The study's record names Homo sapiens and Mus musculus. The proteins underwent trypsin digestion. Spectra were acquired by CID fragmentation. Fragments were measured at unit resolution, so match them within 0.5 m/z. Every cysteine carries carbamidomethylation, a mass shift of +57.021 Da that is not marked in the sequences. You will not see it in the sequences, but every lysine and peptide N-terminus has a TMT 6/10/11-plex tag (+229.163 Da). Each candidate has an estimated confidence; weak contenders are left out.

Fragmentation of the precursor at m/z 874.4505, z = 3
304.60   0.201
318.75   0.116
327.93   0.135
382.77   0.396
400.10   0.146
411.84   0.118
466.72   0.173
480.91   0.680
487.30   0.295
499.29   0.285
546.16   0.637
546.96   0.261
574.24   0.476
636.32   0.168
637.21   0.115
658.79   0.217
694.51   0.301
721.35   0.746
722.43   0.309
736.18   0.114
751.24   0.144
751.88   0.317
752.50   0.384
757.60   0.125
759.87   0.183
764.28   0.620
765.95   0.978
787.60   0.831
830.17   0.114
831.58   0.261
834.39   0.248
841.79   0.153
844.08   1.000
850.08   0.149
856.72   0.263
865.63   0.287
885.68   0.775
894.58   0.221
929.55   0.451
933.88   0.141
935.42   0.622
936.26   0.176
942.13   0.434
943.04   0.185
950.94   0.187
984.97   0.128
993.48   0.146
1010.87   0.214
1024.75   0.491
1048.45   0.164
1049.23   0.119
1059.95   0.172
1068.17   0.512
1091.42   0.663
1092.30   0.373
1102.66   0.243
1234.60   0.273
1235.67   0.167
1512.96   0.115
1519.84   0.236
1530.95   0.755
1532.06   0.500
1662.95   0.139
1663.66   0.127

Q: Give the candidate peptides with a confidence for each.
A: {"GPDHQPVMPQADALTLFSSPQR": "almost certain, 99%"}

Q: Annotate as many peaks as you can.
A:
- b4++, 318.75
- b5++, 382.77
- y3, 400.10
- b7++, 480.91
- y4, 487.30
- b3, 499.29
- b8++, 546.16
- y5, 574.24
- b4, 636.32
- b10++, 658.79
- b11++, 694.51
- y6, 721.35
- y6 isotope, 722.43
- b12++, 751.88
- b5, 764.28
- y14++, 765.95
- b13++, 787.60
- y15++, 831.58
- y7, 834.39
- b14++, 844.08
- b15++, 894.58
- y17++, 929.55
- y8, 935.42
- y8 isotope, 936.26
- b16-H2O++, 942.13
- b16++, 950.94
- y18++, 993.48
- b17++, 1024.75
- y9, 1048.45
- b18++, 1068.17
- b8, 1091.42
- b8 isotope, 1092.30
- b19-H2O++ or y10-NH3, 1102.66
- y11, 1234.60
- y11 isotope, 1235.67
- y14, 1530.95
- y14 isotope, 1532.06

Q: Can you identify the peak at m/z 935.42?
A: The identity of the m/z 935.42 peak is y8: the last 8 residues (TLFSSPQR), charge 1+.

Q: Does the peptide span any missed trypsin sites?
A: No.

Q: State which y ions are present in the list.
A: y3, y4, y5, y6, y7, y8, y9, y11, y14, y15, y17 and y18.

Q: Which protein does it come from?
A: Zinc finger CCCH-type antiviral protein 1 (Zc3hav1, Q3UPF5, Mus musculus), residues 787 to 808.